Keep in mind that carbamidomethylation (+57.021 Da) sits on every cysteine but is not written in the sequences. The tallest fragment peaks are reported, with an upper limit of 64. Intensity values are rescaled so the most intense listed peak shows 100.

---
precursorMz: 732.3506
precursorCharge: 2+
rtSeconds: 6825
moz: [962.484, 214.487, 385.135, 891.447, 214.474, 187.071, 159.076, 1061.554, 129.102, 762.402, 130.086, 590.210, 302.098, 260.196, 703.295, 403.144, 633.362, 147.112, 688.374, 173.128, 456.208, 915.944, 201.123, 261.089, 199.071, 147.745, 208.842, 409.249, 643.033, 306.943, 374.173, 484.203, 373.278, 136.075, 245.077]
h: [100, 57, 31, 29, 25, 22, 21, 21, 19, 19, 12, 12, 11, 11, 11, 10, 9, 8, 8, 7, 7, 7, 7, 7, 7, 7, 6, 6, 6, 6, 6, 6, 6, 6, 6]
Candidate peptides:
1. GEDTVAEEMEIIK, probability 99%
Modifications: none
Elemental formula: C61H102N14O25S
Backbone bonds with an ion: 10 of 12
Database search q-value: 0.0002
From protein: Acetyl-coenzyme A synthetase (acsA, B9L9V3)
Position in protein: 566-578
Precursor neutral mass: 1462.687 Da
Stretches of unproven order: G1-E2, M9-E10
Assignments: 129.102 = y1-18, 130.086 = y1-17, 147.112 = y1, 159.076 = a2, 173.128 = int(TV-28), 187.071 = b2, 201.123 = int(TV), 245.077 = int(ED), 260.196 = y2, 261.089 = int(EM), 302.098 = b3, 373.278 = y3, 374.173 = int(MEI), 385.135 = b4-18, 403.144 = b4, 484.203 = b5-18, 633.362 = y5, 762.402 = y6, 891.447 = y7, 962.484 = y8, 1061.554 = y9

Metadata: Material from Nautilia sp. PV-1 was analysed. Experimental condition: strain: PV-1; material: cells; genome: NZ_CP026530. The digesting enzyme was trypsin. The data come from Q Exactive HF.